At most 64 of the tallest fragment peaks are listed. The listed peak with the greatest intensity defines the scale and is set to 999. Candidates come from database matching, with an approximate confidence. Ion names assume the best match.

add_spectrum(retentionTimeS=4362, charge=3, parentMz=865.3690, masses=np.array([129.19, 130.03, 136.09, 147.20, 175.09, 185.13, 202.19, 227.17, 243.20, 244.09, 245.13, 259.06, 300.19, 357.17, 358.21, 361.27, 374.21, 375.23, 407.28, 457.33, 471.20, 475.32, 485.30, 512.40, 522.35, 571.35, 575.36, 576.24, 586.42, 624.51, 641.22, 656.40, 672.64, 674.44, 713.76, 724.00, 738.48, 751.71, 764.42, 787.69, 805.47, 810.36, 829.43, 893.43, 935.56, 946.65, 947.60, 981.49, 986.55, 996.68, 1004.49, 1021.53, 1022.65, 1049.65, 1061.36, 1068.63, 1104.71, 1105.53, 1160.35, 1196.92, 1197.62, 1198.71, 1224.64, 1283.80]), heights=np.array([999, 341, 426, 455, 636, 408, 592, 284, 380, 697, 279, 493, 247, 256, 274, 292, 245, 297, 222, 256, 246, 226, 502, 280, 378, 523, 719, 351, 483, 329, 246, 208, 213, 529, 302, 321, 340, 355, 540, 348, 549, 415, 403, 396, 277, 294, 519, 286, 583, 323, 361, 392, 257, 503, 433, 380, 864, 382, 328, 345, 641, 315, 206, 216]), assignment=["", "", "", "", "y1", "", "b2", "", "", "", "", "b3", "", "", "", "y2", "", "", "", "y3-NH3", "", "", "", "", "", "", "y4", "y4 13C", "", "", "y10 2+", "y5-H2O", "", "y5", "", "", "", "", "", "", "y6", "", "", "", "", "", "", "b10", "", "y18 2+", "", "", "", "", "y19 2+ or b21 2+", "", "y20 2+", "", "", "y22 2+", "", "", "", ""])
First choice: SNGQSEVAAHACASM[+15.9949]CD[-18.0106]EMVTLWR (0.30) or none of these (0.70)
Measured neutral mass: 2593.085 Da

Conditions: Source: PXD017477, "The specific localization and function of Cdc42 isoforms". The sample was taken from Homo sapiens. Sample details: strain: HEK; material: cell lysate; extract: GFP-Trap immunoprecipitation, on-bead trypsin/LysC digest; time: 2 days after transfection. Digestion of the proteins employed trypsin. Instrument: Orbitrap Fusion (fragmentation by HCD). MS2 resolution: low (0.5 m/z tolerance).